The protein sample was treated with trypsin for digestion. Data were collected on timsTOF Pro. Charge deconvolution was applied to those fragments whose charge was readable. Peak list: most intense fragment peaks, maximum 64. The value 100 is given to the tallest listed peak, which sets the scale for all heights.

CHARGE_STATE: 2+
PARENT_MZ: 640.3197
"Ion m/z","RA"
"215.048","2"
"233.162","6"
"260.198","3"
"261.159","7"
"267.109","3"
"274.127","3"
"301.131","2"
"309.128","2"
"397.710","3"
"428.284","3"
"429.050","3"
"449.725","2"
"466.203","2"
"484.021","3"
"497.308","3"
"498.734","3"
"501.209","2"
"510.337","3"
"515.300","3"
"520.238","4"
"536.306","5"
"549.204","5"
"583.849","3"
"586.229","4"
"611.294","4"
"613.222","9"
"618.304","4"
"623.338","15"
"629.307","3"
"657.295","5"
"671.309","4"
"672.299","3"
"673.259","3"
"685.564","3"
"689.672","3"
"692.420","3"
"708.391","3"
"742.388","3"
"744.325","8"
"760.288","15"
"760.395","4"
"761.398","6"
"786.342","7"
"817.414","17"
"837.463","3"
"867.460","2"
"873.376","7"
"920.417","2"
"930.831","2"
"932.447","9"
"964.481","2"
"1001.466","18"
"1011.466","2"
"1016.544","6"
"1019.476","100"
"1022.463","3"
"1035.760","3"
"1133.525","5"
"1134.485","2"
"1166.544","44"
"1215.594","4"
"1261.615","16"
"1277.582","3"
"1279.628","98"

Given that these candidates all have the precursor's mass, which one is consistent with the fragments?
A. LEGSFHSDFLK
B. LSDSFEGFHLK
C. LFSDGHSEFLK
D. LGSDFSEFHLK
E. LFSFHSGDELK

Which one? C, LFSDGHSEFLK. The b and y ion matches total 5 for A, 4 for B, 14 for C, 5 for D and 6 for E.

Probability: 99%
Assigned peaks:
a2	233.162
y2	260.198
b2	261.159
internal-HSEF	501.209
b5	520.238
y4	536.306
y5	623.338
a6	629.307
b6	657.295
y6-H2O	742.388
b7	744.325
y6	760.395
y7	817.414
b8	873.376
y8	932.447
y9-H2O	1001.466
y9	1019.476
b10	1133.525
y10	1166.544
precursor	1279.628